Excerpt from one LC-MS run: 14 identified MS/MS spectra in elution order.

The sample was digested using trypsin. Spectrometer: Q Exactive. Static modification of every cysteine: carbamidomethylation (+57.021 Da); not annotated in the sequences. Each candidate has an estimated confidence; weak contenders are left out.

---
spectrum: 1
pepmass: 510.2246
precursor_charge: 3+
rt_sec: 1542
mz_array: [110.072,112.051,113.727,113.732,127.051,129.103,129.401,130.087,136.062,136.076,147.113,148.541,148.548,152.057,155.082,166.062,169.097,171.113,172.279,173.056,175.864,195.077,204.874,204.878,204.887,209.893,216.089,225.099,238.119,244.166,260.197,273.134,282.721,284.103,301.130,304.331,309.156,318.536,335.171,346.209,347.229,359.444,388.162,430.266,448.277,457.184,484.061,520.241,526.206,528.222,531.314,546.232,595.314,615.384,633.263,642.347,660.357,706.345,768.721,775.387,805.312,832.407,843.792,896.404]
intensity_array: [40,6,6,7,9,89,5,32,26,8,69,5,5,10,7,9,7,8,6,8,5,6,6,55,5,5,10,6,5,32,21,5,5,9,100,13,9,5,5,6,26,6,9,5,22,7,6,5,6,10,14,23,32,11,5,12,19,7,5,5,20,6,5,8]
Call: YHSSASGDEM(+15.99)TSLK
ID confidence: very strong, 99%
Interpreted peaks: {"imm(H)": 110.072, "y1-18": 129.103, "y1-17": 130.087, "imm(Y)": 136.076, "y1": 147.113, "internal GD": 173.056, "internal HS": 225.099, "y2": 260.197, "a2": 273.134, "b2": 301.130, "y3": 347.229, "b3": 388.162, "y4-18": 430.266, "y4": 448.277, "b4-18": 457.184, "b5-18": 528.222, "y5-64": 531.314, "b5": 546.232, "y5": 595.314, "b6": 633.263, "y6-64": 660.357, "y6-18": 706.345, "y7-64": 775.387, "b8": 805.312, "y8-64": 832.407, "y8": 896.404}

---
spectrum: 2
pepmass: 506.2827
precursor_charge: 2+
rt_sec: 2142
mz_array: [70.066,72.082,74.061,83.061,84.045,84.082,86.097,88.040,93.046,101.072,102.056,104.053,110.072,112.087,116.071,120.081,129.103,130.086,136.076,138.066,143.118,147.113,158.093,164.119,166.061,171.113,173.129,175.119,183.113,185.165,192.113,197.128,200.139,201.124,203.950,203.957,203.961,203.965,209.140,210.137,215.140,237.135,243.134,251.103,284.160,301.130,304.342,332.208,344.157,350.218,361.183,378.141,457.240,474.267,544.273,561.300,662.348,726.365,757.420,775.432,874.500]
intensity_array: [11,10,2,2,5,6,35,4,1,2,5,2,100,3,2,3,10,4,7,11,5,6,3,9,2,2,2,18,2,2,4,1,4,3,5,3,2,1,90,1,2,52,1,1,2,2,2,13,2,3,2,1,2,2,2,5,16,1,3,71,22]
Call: HVLTSLGER
ID confidence: very strong, 99%
Interpreted peaks: {"imm(V)": 72.082, "imm(T)": 74.061, "imm(E-18)": 84.045, "imm(L/I)": 86.097, "imm(E)": 102.056, "imm(H)": 110.072, "imm(R-17)": 112.087, "internal LG-28": 143.118, "y1-17": 158.093, "internal LG": 171.113, "internal SL-28": 173.129, "y1": 175.119, "internal SL-18": 183.113, "internal LT-18": 197.128, "internal SL": 201.124, "a2": 209.140, "internal LT": 215.140, "b2": 237.135, "b3-18": 332.208, "y3-17": 344.157, "b3": 350.218, "y3": 361.183, "y4-17": 457.240, "y4": 474.267, "y5-17": 544.273, "y5": 561.300, "y6": 662.348, "y7-18": 757.420, "y7": 775.432, "y8": 874.500}

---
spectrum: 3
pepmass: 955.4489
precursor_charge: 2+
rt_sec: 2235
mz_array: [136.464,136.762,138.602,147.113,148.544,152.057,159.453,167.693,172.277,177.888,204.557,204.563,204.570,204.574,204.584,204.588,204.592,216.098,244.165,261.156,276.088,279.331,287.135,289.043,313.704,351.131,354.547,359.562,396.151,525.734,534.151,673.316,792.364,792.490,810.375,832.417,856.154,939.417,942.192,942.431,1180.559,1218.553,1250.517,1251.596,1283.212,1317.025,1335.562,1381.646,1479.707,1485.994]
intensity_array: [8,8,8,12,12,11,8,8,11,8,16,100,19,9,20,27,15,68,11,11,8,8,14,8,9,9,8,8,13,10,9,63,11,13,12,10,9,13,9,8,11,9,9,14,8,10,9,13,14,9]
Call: TNAGSVEAIQEHPEDANK
ID confidence: very strong, 99%
Interpreted peaks: {"y1": 147.113, "b2": 216.098, "y2": 261.156, "b3": 287.135, "y9-17^2+": 525.734, "y6": 673.316, "y7-18": 792.364, "y7": 810.375, "y8": 939.417, "y10": 1180.559, "y11": 1251.596, "y13": 1479.707}

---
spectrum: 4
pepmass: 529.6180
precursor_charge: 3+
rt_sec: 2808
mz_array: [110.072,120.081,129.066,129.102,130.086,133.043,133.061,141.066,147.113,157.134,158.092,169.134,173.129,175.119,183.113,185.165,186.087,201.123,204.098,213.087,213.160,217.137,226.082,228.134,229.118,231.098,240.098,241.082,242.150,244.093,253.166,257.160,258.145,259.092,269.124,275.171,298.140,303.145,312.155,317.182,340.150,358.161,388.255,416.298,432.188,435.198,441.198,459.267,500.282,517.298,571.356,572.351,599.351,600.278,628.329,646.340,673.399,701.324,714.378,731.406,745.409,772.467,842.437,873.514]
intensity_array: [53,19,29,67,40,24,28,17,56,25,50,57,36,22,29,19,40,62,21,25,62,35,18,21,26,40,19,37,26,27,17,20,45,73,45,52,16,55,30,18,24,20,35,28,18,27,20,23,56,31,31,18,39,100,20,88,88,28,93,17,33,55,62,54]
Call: IRETVDQVEELQK
ID confidence: very strong, 99%
Interpreted peaks: {"y1-18": 129.102, "y1-17": 130.086, "y1": 147.113, "b2-17": 253.166, "y2-18": 257.160, "y2-17": 258.145, "y2": 275.171, "internal VEE-18": 340.150, "internal VEE": 358.161, "y3": 388.255, "b4": 500.282, "y4": 517.298, "a5": 571.356, "b5": 599.351, "y5-18": 628.329, "y5": 646.340, "b6": 714.378, "y6": 745.409, "b7": 842.437}

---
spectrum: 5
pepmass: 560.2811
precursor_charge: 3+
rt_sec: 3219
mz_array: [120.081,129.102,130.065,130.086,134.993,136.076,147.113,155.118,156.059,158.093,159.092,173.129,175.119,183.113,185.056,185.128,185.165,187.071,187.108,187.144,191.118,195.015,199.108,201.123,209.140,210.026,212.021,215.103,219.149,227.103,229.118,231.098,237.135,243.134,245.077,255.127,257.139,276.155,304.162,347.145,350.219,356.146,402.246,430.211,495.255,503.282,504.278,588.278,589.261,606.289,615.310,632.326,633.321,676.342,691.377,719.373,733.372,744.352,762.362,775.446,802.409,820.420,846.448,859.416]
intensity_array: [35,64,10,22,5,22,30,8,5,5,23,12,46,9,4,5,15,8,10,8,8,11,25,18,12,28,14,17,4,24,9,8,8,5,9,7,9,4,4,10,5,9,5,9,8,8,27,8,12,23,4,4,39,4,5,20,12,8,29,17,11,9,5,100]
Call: KSFDQLTPEESIER
ID confidence: very strong, 99%
Interpreted peaks: {"imm(F)": 120.081, "y1-17": 158.093, "internal SI-28": 173.129, "y1": 175.119, "internal SI-18": 183.113, "b2-17": 199.108, "internal SI": 201.123, "internal PE": 227.103, "internal IE": 243.134, "y2": 304.162, "internal PEE": 356.146, "y7^2+": 430.211, "y4": 504.278, "b10^2+": 588.278, "b5-17": 589.261, "b5": 606.289, "y5-18": 615.310, "y5": 633.321, "a6": 691.377, "b6": 719.373, "y6-18": 744.352, "y6": 762.362, "b7-18": 802.409, "b7": 820.420, "y7": 859.416}

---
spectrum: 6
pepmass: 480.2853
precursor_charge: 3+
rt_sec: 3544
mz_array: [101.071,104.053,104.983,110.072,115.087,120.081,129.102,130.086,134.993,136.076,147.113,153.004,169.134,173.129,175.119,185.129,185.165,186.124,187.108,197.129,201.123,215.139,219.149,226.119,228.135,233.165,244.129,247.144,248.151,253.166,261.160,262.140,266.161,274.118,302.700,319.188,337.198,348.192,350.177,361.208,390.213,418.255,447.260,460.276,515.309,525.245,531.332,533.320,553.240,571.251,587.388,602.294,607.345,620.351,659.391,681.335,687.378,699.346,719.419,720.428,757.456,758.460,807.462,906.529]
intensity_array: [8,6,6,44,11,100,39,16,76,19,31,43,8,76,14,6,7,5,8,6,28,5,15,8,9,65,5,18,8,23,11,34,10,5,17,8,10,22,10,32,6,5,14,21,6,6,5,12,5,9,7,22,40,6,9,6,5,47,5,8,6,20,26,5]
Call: HKAPVVSIFVVDK
ID confidence: very strong, 99%
Interpreted peaks: {"imm(H)": 110.072, "imm(F)": 120.081, "y1-18": 129.102, "y1-17": 130.086, "y1": 147.113, "y2-18": 244.129, "b2-18": 248.151, "y2": 262.140, "b2": 266.161, "b3-18": 319.188, "b3": 337.198, "internal SIF": 348.192, "y3": 361.208, "internal VSIF": 447.260, "y4": 460.276, "b5-18": 515.309, "b5": 533.320, "y5": 607.345, "b7": 719.419, "y6": 720.428, "y7": 807.462, "y8": 906.529}

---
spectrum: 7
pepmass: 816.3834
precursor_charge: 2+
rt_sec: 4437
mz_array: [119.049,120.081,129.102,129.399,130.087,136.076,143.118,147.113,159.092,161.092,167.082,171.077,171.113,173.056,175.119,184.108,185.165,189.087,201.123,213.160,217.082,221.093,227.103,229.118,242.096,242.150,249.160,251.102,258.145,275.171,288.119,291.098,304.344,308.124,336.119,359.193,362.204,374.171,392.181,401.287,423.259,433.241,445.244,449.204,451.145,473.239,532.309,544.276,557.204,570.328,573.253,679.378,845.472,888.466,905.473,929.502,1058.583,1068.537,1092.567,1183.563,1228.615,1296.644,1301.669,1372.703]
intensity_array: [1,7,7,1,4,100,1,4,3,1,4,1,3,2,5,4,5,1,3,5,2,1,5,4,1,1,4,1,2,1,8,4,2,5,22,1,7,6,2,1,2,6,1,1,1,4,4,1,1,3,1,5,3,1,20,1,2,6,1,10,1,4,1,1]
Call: DGYIDYPEFVASQK
ID confidence: very strong, 99%
Interpreted peaks: {"imm(F)": 120.081, "y1-18": 129.102, "y1-17": 130.087, "imm(Y)": 136.076, "internal VA-28": 143.118, "y1": 147.113, "internal VA": 171.113, "b2": 173.056, "internal ID-28": 201.123, "internal GY": 221.093, "internal PE": 227.103, "internal ID": 229.118, "y2-17": 258.145, "y2": 275.171, "a3": 308.124, "b3": 336.119, "y3": 362.204, "internal PEF": 374.171, "internal YID": 392.181, "y4": 433.241, "b4": 449.204, "internal PEFV": 473.239, "y5": 532.309, "internal PEFVA": 544.276, "y6": 679.378, "y8": 905.473, "y9": 1068.537, "y10": 1183.563, "y11": 1296.644}

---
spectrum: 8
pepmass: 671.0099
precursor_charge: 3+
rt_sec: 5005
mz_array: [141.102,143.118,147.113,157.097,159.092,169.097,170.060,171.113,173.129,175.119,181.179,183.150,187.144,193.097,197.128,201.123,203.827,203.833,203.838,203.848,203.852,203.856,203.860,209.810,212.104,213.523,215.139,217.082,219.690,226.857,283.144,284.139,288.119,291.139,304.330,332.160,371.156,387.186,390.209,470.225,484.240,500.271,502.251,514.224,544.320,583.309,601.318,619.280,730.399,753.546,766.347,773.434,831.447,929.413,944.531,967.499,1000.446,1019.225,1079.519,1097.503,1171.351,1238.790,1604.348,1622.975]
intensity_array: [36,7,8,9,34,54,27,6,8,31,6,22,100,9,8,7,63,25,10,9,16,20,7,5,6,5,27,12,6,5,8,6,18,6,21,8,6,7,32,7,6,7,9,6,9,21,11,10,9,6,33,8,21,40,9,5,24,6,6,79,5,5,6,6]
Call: TITDAVITVPAYFNDSQR
ID confidence: very strong, 99%
Interpreted peaks: {"internal PA-28": 141.102, "internal AV-28": 143.118, "internal PA": 169.097, "internal AV": 171.113, "internal TV-28": 173.129, "y1": 175.119, "a2": 187.144, "b2-18": 197.128, "internal TV": 201.123, "b2": 215.139, "internal TD": 217.082, "internal TDA": 288.119, "internal PAY": 332.160, "internal TDAV": 387.186, "y3": 390.209, "b5-18": 484.240, "b5": 502.251, "b6-18": 583.309, "b6": 601.318, "y5": 619.280, "y6": 766.347, "y7": 929.413, "y8": 1000.446, "y9": 1097.503}

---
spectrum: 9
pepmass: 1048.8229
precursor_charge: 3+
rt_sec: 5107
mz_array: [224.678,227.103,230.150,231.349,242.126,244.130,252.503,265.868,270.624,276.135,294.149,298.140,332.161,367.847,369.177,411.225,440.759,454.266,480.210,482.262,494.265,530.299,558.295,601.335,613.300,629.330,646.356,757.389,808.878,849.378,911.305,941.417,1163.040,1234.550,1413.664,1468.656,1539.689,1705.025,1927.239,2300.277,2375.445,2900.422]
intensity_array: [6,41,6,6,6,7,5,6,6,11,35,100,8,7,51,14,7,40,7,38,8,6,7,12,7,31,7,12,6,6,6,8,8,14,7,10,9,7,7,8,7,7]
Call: APEALFQPSFLGM(+15.99)EAAGIHETCYNSIM(+15.99)K
ID confidence: strong, 90%
Interpreted peaks: {"internal PE": 227.103, "y2-64": 230.150, "y2-18": 276.135, "y2": 294.149, "b3": 298.140, "internal PSF": 332.161, "b4": 369.177, "internal PEAL": 411.225, "a5": 454.266, "b5": 482.262, "y4": 494.265, "internal PEALF": 558.295, "a6": 601.335, "b6": 629.330, "b7": 757.389, "y10-64": 1234.550, "y12": 1468.656, "y13": 1539.689}

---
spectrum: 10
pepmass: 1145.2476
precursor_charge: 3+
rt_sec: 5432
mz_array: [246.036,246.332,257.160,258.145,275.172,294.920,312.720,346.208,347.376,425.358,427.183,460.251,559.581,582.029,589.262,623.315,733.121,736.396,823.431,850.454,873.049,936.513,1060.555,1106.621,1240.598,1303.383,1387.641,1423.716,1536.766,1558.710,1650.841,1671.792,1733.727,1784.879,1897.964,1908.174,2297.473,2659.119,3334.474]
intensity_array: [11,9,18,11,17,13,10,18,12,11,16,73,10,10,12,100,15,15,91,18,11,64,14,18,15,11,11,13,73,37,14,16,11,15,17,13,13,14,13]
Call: LVWGSHGIDSSTSSSGLLIGGSDNGLISIYNAQK
ID confidence: strong, 90%
Interpreted peaks: {"y2-18": 257.160, "y2-17": 258.145, "y2": 275.172, "y3": 346.208, "y4": 460.251, "y5": 623.315, "y6": 736.396, "y7": 823.431, "b8": 850.454, "y8": 936.513, "y10": 1106.621, "b12": 1240.598, "y15": 1536.766, "b16": 1558.710, "b17": 1671.792, "b18": 1784.879, "b19": 1897.964}

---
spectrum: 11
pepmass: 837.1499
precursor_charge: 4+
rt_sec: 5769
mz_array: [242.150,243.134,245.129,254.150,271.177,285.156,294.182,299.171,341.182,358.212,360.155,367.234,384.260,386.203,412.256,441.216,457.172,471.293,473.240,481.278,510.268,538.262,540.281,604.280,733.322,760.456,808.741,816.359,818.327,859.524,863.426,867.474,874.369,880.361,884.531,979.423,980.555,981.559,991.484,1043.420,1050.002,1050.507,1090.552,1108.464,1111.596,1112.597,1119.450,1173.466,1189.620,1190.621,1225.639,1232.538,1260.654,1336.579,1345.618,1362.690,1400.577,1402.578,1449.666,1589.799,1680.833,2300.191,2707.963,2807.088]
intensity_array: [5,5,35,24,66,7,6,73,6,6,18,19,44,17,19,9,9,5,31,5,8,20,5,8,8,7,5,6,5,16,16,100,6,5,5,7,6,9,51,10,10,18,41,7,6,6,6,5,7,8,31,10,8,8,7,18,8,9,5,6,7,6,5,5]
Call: ASLEHPEVQVVAVNDPFIDLEYM(+15.99)EYM(+15.99)FK
ID confidence: strong, 90%
Interpreted peaks: {"b3-18": 254.150, "internal AVN": 285.156, "y2": 294.182, "internal PFI": 358.212, "internal DPF": 360.155, "y3": 441.216, "internal DPFI": 473.240, "b5": 538.262, "y4-64": 540.281, "y4": 604.280, "y5": 733.322, "y6-64": 816.359, "b8": 863.426, "y6": 880.361, "y7-64": 979.423, "b9": 991.484, "y7": 1043.420, "b10": 1090.552, "y8-64": 1108.464, "b11": 1189.620, "b11 13C": 1190.621, "b12": 1260.654, "y10-64": 1336.579, "y10": 1400.577, "y11-64": 1449.666}
Apparently also in the isolation window: GGALLSSTSGPGYHNMIPFLTSFR, 3+, precursor 837.42. Ions: b4 299.171, b5 412.256, y4 510.268, y7 867.474, y8 980.555, y9 1111.596, y10 1225.639, y11 1362.690

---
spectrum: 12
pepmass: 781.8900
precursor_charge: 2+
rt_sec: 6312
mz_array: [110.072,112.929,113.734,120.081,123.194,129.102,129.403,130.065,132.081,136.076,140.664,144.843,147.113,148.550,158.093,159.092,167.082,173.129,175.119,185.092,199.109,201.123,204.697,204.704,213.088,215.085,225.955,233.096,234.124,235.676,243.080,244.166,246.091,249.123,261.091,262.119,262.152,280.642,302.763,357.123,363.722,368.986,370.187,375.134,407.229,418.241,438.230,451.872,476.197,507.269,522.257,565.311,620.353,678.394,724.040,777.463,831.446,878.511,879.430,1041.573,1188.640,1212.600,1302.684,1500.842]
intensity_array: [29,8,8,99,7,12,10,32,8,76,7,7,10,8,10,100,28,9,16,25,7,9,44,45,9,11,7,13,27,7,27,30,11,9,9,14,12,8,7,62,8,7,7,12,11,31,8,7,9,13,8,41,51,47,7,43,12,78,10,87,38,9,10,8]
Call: EMNFYTVLFGVSR
ID confidence: very strong, 99%
Interpreted peaks: {"imm(F)": 120.081, "imm(Y)": 136.076, "y1-17": 158.093, "internal TV-28": 173.129, "y1": 175.119, "internal TV": 201.123, "a2": 233.096, "internal NF-28": 234.124, "b2-18": 243.080, "internal MN": 246.091, "b2": 261.091, "internal NF": 262.119, "y2": 262.152, "b3-18": 357.123, "b3": 375.134, "y4": 418.241, "y5": 565.311, "y6": 678.394, "y7": 777.463, "y8": 878.511, "y9": 1041.573, "y10": 1188.640, "y11": 1302.684}

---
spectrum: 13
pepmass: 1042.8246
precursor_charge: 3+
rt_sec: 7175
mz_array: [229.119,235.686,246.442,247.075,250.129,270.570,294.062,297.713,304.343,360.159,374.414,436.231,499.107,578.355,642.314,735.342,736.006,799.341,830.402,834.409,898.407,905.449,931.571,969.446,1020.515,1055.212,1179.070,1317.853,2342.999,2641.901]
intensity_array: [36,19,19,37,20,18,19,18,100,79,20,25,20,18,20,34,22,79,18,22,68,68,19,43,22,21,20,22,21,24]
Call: MDLIDLEDEQIDAEVLDSLAVSM(+15.99)ENFR
ID confidence: strong, 90%
Interpreted peaks: {"b2": 247.075, "b3": 360.159, "y3": 436.231, "y6-64": 735.342, "y6": 799.341, "b7": 830.402, "y7-64": 834.409, "y7": 898.407, "y8-64": 905.449, "y8": 969.446}

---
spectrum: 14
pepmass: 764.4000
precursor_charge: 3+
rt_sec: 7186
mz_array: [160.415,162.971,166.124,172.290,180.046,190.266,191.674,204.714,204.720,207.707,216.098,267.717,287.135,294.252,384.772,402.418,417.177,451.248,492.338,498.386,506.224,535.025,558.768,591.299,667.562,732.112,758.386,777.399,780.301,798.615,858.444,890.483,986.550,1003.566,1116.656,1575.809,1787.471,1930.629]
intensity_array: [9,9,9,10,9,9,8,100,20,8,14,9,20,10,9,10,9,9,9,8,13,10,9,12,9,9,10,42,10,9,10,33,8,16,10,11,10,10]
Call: TNAITAATEAACLILSVDETVK
ID confidence: strong, 90%
Interpreted peaks: {"b2": 216.098, "b3": 287.135, "y5": 591.299, "y7": 777.399, "y8": 890.483, "y9-17": 986.550, "y9": 1003.566, "y10": 1116.656}